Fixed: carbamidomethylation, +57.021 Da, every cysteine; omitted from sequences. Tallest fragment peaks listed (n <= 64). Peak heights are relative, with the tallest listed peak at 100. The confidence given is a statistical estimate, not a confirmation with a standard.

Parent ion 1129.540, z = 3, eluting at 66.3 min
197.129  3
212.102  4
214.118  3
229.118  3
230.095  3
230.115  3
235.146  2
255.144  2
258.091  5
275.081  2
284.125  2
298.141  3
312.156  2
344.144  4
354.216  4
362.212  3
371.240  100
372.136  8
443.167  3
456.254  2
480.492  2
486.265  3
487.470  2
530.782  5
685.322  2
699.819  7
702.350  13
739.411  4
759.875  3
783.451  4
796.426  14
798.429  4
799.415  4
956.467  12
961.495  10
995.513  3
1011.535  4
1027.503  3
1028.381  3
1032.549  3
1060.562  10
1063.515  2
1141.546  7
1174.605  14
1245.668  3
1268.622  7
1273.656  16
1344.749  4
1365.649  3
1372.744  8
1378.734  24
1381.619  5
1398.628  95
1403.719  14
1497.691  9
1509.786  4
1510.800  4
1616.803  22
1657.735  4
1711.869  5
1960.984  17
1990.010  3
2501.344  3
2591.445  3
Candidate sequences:
#1 VNPNYRGPLYVVEDLCVPCNACGGPVDPVR (0.99)
Chemical formula: C146H228N42O45S3; Calculated monoisotopic mass: 3385.6006 Da; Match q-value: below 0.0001; Source protein: LIM zinc-binding domain-containing protein (LMXM_32_2640, E9B4A4); Protein positions: 218-247; Protein's organism: Leishmania mexicana; Neutral mass: 3385.598 Da; Order taken from the database: V1-N2, P3-L9, E13-D14, P18-C19, G24-V26, P28-R30
Peak assignments: 371.24 is y3, 486.27 is y4, 739.41 is y7, 796.43 is y8, 956.47 is y9, 1027.50 is y10, 1141.55 is y11, 1398.63 is y13, 699.82 is y13^2, 1497.69 is y14, 1657.74 is y15, 214.12 is b2, 1011.54 is b9, 1174.61 is b10, 1273.66 is b11, 1372.74 is b12, 1616.80 is b14, 354.22 is y3-NH3, 1381.62 is y13-NH3, 1711.87 is b15-H2O, 1245.67 is a11, 1344.75 is a12, 197.13 is internal VP, 212.10 is internal NP, 229.12 is internal VE, 230.10 is internal PC-CO, 258.09 is internal PC, 275.08 is internal CN, 312.16 is internal PVD, 344.14 is internal VED, 372.14 is internal PCN

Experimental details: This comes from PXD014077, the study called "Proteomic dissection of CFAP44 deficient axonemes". The sample was obtained from Leishmania mexicana MHOM/GT/2001/U1103. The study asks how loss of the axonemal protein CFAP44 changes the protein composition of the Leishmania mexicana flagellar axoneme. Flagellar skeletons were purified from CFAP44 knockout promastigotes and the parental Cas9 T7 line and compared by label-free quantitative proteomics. Recorded for this sample: strain: MHOM/GT/2001/U1103 Cas9 T7; material: flagellar skeletons (axonemes) of promastigotes; genotype: parental (Cas9 T7); extract: detergent- and salt-insoluble flagellar skeleton fraction. Digest: trypsin. The instrument in this experiment was Q Exactive; ions were fragmented by HCD.